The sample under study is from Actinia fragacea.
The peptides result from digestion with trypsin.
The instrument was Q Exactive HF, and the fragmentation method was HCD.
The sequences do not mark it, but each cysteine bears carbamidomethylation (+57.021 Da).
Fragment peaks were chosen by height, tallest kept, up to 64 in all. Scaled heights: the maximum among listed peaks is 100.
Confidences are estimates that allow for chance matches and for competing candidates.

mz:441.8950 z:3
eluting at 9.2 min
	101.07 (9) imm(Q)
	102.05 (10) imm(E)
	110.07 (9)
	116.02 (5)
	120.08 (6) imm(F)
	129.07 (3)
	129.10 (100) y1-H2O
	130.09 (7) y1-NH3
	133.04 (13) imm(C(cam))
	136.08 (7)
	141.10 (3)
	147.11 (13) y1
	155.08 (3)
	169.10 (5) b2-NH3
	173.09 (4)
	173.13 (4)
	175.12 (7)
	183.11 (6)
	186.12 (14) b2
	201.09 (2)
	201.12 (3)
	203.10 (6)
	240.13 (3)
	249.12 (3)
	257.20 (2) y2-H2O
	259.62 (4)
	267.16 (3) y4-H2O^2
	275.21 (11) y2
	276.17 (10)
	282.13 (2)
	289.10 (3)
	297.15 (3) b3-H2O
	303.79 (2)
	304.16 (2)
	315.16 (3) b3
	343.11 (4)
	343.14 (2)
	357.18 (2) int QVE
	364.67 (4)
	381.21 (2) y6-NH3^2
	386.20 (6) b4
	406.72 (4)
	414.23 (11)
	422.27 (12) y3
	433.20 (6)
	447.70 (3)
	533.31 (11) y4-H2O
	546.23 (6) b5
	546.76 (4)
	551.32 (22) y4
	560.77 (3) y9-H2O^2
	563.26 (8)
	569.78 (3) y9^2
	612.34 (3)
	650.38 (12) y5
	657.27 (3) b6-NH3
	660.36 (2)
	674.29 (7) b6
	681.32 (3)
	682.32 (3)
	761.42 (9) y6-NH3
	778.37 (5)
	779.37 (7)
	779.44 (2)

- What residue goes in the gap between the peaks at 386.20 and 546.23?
  The distance between the peaks is 160.03, which fits the residue mass of cysteine (C) with carbamidomethylation, 160.03.

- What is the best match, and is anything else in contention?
  GKEACQVEFKK
Reliability: 0.99
Runners-up: none in contention

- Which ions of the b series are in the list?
  b2, b3, b4, b5 and b6.

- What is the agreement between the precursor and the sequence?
  Error -1.6 ppm vs. calculated m/z 441.8957.

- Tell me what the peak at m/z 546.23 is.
  That peak, m/z 546.23, is b5: the first 5 residues (GKEAC), charge 1+.